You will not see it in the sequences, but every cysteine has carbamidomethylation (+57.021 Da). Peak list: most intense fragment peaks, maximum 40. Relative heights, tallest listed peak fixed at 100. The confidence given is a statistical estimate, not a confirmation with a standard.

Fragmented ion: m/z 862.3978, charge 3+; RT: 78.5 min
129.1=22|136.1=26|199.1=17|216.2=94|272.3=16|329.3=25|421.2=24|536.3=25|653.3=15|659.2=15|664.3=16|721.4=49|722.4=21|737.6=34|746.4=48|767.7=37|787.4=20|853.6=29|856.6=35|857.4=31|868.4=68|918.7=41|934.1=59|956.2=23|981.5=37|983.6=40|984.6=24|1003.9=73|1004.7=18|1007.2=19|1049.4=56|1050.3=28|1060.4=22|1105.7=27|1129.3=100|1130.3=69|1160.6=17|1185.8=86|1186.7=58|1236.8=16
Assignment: SQICMVGDRLDTDILFGQN[+0.9840]GGCK
Probability correct: 0.98
Molecular formula: C106H173N31O38S3 | Monoisotopic mass: 2584.1720 Da | Precursor mass error: -0.2 ppm | Backbone bonds with an ion: 13 of 22 | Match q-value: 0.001 | Observed mass: 2584.172 Da
Explained peaks: 129.1: y1-H2O, 199.1: b2-NH3, 216.2: b2, 329.3: b3, 421.2: y4, 536.3: y5, 664.3: y6, 721.4: y7, 722.4: y7 isotope, 746.4: b13++, 856.6: parent-H2O+++, 868.4: y8, 934.1: y17++, 981.5: y9, 983.6: y18++, 1049.4: y19++, 1129.3: y20++, 1160.6: b10, 1185.8: y21++

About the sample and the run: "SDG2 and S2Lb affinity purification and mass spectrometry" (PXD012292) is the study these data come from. Sample species: Arabidopsis thaliana. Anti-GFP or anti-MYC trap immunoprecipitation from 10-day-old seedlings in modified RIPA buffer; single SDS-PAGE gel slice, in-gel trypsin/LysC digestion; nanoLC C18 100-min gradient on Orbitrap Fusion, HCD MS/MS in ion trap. Sample conditions: material: seedlings; time: 10 days old. Proteolytic enzyme: trypsin. The spectra were recorded on Orbitrap Fusion. Expect fragment mass errors of up to 0.5 m/z.